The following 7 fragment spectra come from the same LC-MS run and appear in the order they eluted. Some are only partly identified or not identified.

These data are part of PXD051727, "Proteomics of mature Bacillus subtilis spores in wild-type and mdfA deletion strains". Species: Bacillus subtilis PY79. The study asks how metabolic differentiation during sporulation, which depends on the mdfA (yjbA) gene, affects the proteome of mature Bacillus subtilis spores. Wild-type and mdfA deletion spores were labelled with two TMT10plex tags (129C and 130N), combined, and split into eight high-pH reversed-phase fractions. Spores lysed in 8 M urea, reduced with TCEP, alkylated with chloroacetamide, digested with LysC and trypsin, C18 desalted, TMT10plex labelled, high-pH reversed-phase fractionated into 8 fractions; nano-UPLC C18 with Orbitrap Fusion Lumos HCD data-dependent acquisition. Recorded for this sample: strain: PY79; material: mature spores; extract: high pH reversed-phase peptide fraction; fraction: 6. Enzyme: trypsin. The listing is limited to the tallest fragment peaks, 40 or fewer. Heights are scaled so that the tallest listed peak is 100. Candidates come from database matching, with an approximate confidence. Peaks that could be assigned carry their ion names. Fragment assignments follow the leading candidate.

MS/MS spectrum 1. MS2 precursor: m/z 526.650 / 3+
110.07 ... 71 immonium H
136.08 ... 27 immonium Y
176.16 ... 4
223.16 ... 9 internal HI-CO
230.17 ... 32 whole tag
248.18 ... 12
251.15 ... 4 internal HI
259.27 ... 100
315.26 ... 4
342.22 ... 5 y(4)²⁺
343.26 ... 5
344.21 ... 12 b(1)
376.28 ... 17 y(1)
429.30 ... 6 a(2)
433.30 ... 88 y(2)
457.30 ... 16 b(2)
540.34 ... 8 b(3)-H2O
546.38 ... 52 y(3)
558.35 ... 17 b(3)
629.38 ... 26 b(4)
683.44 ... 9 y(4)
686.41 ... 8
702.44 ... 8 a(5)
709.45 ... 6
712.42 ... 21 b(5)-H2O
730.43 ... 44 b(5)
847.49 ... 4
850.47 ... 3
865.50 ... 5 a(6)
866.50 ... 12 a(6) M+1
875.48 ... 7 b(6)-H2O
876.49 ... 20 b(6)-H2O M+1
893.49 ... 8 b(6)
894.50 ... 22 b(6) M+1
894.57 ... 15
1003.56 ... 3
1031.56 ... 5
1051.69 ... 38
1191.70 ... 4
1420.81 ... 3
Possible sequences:
#1 [TMT6plex]-NITATYHIGK[TMT6plex] via the M+2 peak - confident, 99%
PTMs: a TMT 6/10/11-plex tag on the N-terminus and a TMT 6/10/11-plex tag on K10
Intensity explained: 72%
Bonds covered: 9 of 9
Observed mass: 1576.928 Da (M+2 peak)

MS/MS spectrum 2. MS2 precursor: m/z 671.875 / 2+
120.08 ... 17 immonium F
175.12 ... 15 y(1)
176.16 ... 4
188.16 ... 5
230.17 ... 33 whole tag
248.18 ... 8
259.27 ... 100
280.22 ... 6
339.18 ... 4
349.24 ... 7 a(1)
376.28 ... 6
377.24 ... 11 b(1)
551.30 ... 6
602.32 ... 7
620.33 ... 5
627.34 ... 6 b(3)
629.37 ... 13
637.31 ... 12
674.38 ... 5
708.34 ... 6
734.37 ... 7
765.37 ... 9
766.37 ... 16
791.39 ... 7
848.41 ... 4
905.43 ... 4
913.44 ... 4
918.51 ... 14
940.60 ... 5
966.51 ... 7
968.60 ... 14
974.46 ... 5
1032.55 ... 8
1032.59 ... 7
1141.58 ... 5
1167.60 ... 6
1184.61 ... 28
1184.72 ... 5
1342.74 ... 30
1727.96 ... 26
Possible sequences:
#1 [TMT6plex]-FYSPTAGTIR via the M+1 peak - possible, 55%
Observed mass: 1341.735 Da (M+1 peak)

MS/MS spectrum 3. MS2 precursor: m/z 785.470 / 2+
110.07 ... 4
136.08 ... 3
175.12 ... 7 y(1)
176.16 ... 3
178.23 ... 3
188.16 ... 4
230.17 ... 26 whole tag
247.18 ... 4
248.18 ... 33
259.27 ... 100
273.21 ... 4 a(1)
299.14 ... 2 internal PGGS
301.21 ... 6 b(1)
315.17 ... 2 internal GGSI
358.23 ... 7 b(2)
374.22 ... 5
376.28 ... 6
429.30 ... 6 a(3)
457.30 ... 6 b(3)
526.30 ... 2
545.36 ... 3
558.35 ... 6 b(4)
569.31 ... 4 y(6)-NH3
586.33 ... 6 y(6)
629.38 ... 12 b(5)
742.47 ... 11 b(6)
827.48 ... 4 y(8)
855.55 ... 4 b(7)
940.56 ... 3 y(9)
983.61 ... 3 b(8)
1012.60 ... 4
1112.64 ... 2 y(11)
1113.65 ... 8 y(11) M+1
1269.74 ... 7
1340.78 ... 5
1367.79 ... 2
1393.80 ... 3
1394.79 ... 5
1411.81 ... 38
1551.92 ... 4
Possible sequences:
#1 [TMT6plex]-AGVTAIIQPGGSIR via the M+1 peak - confident, 99%
PTMs: a TMT 6/10/11-plex tag on the N-terminus
Intensity explained: 36%
Bonds covered: 9 of 13
Observed mass: 1568.925 Da (M+1 peak)

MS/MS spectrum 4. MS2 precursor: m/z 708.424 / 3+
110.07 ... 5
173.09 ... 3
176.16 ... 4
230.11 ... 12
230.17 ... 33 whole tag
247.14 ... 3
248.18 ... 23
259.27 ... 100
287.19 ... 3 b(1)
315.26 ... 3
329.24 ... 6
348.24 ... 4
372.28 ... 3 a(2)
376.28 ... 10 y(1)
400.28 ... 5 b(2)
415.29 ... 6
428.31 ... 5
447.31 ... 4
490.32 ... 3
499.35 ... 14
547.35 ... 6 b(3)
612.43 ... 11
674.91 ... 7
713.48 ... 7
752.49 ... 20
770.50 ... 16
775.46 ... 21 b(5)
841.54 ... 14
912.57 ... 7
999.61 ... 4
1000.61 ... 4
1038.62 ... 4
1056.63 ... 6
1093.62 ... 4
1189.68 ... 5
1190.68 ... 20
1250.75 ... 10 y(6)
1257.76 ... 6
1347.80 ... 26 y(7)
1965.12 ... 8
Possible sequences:
#1 [TMT6plex]-GIFLDPPYK[TMT6plex]EQK[TMT6plex] via the M+1 peak - confident, 99%
PTMs: a TMT 6/10/11-plex tag on the N-terminus, a TMT 6/10/11-plex tag on K9 and a TMT 6/10/11-plex tag on K12
Intensity explained: 26%
Bonds covered: 6 of 11
Observed mass: 2122.250 Da (M+1 peak)

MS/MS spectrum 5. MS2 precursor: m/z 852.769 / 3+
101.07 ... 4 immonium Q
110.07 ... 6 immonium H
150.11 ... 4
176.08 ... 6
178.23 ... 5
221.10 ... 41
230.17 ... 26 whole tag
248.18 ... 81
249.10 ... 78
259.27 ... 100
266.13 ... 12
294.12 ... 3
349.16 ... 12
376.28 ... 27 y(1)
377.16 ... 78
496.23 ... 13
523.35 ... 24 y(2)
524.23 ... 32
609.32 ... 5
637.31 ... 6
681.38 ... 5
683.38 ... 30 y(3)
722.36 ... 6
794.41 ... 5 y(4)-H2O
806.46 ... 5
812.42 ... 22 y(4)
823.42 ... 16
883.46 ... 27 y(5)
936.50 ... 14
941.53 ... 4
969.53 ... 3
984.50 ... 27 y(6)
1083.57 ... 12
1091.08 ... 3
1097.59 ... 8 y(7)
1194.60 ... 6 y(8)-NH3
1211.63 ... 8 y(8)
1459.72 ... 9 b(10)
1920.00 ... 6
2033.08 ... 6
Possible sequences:
#1 [TMT6plex]-Q[Ammonia-loss]HQFITSQYNITAEC[Carbamidomethyl]FK[TMT6plex] - unlikely, 20%
#2 [TMT6plex]-QHQ[Ammonia-loss]FITSQYNITAEC[Carbamidomethyl]FK[TMT6plex] - unlikely, 20%
#3 [TMT6plex]-QHQFITSQ[Ammonia-loss]YNITAEC[Carbamidomethyl]FK[TMT6plex] - unlikely, 20%
#4 [TMT6plex]-QHQFITSQYN[Ammonia-loss]ITAEC[Carbamidomethyl]FK[TMT6plex] - unlikely, 5%
Observed mass: 2555.285 Da

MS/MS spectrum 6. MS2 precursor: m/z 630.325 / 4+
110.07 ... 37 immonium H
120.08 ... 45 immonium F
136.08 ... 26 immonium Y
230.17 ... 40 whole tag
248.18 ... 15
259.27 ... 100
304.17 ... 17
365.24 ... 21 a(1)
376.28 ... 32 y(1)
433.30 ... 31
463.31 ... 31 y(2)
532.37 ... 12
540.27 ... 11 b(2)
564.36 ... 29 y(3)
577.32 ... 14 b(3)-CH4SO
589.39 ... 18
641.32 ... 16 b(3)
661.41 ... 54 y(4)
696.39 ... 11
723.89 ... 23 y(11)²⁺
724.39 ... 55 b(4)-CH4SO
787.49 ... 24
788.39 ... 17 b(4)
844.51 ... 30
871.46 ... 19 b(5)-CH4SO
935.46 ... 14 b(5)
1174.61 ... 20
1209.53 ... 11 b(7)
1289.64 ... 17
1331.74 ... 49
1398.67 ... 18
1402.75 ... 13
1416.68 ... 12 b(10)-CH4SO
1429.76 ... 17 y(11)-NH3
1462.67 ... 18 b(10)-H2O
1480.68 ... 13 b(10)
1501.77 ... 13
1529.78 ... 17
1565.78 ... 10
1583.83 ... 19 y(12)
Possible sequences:
#1 [TMT6plex]-YM[Oxidation]TFFHDGLTIYTPTSK[TMT6plex], carrying a sodium ion in place of a proton (+21.982 Da) at an undetermined site - probable, 90%
Observed mass: 2517.271 Da

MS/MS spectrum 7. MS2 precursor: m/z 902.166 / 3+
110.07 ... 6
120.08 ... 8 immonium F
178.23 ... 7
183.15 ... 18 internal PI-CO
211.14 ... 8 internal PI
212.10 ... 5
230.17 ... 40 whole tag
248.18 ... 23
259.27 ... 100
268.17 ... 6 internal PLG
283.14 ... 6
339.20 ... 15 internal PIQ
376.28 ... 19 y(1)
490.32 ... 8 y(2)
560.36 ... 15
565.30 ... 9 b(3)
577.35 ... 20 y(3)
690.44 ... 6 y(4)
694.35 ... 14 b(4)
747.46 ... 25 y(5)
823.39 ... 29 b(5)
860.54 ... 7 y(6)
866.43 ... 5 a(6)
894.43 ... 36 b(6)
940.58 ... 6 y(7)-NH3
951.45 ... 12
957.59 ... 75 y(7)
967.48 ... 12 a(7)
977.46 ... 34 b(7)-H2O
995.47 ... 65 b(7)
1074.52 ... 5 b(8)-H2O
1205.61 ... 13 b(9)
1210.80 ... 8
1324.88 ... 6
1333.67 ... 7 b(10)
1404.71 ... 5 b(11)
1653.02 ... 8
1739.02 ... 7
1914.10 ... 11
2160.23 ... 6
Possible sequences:
#1 [TMT6plex]-MGFEEATPIQAQTIPLGLSNK[TMT6plex] via the M+1 peak - confident, 98%
PTMs: a TMT 6/10/11-plex tag on the N-terminus and a TMT 6/10/11-plex tag on K21
Intensity explained: 69%
Bonds covered: 15 of 20
Observed mass: 2703.476 Da (M+1 peak)